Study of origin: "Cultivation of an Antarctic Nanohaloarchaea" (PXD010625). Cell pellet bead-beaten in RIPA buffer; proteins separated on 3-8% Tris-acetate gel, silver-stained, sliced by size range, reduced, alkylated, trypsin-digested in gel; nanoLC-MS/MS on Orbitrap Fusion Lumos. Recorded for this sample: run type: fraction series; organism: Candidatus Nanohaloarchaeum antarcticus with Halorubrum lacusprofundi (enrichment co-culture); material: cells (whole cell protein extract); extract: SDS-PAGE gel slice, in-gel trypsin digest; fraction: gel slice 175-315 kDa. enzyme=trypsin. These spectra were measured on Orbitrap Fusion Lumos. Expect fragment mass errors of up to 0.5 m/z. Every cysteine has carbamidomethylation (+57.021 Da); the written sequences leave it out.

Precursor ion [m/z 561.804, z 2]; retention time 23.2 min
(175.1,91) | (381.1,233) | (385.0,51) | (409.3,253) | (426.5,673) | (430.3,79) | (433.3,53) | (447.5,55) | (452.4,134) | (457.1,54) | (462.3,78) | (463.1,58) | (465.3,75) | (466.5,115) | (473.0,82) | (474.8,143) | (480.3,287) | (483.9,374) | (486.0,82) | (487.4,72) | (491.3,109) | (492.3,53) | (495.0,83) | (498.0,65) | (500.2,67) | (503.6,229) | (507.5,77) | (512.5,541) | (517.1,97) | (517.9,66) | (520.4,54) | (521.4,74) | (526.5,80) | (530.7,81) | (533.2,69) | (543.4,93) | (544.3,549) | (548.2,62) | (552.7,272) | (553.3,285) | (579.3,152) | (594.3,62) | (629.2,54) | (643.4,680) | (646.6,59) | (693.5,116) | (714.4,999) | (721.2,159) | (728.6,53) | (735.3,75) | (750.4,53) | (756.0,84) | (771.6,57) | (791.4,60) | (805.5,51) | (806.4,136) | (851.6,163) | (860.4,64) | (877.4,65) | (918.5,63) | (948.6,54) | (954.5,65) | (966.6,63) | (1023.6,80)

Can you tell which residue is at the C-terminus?
R, arginine.

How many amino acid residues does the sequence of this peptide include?
Residue count: 11.

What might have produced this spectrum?
VGDHAVNIAAR (0.99)

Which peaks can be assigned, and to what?
175.1,y1
430.3,y4
544.3,y5
643.4,y6
714.4,y7
851.6,y8
426.5,y8²⁺
966.6,y9
483.9,y9²⁺
1023.6,y10
512.5,y10²⁺
409.3,b4
480.3,b5
579.3,b6
693.5,b7
806.4,b8
877.4,b9
462.3,b5-H2O
860.4,b9-NH3
381.1,a4
474.8,b10²⁺ or y9-H2O²⁺
552.7,p-H2O²⁺